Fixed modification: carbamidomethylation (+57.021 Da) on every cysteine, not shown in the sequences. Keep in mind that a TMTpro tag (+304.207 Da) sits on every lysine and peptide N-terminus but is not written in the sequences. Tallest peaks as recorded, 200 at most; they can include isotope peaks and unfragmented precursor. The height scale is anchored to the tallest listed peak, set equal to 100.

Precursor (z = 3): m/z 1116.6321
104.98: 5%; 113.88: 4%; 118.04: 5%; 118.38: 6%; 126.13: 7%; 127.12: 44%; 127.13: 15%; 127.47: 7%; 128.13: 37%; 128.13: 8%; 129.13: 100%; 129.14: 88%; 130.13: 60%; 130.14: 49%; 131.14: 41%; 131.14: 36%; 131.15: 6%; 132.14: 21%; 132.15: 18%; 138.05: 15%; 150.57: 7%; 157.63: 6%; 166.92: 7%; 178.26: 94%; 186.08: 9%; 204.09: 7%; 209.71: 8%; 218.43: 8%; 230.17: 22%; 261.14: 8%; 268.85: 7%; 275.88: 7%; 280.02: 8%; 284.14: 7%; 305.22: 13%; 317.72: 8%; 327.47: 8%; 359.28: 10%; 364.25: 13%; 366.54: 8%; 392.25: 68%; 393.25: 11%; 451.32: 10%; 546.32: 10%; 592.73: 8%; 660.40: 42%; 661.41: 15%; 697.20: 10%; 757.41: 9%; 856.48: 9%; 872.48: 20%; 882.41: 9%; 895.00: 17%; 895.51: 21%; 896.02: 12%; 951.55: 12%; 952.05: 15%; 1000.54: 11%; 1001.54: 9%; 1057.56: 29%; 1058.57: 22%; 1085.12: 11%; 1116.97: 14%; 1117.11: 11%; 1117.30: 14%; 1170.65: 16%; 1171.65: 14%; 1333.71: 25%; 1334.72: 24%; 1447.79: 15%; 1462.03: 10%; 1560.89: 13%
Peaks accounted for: 129.13 reporter ion, 129.14 reporter ion, 392.25 b1, 130.13 reporter ion, 130.14 reporter ion, 127.12 reporter ion, 660.40 y6, 131.14 reporter ion, 128.13 reporter ion, 131.14 reporter ion, 1057.56 y11, 1333.71 y13, 1334.72 y13 M+1, 1058.57 y11 M+1, 132.14 reporter ion, 895.51 b12^2 M+1, 872.48 y8, 132.15 reporter ion, 895.00 b12^2, 1170.65 y12, 661.41 y6 M+1, 952.05 b13^2 M+1, 127.13 reporter ion, 1171.65 y12 M+1, 364.25 a1, 305.22 tag ion, 951.55 b13^2, 896.02 b12^2 M+2, 393.25 b1 M+1, 1000.54 y10, 546.32 b3, 1001.54 y10 M+1, 757.41 b5, 856.48 b6, 128.13 reporter ion, 126.13 reporter ion, 131.15 reporter ion
Likeliest peptide: SPGPNVAVNTKDIIYIGGAPDVATLTR
Estimated confidence: fairly confident, 90%
Next best: none in contention
PTMs: only the fixed ones | Theoretical neutral mass: 3346.8746 Da | Mass error: -0.0 ppm | Intensity explained: 71% | Bond coverage: 12 of 26 | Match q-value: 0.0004 | Source protein: Basement membrane-specific heparan sulfate proteoglycan core protein (Hspg2, Q05793) | Location: 3635-3661

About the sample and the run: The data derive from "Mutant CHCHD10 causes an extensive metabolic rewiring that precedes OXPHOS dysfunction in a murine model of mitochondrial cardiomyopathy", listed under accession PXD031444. The sample was obtained from Mus musculus. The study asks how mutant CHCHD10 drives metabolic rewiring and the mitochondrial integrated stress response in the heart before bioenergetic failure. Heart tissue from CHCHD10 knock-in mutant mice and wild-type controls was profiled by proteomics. enzyme=trypsin. MS/MS on Orbitrap Fusion Lumos, fragmentation by HCD.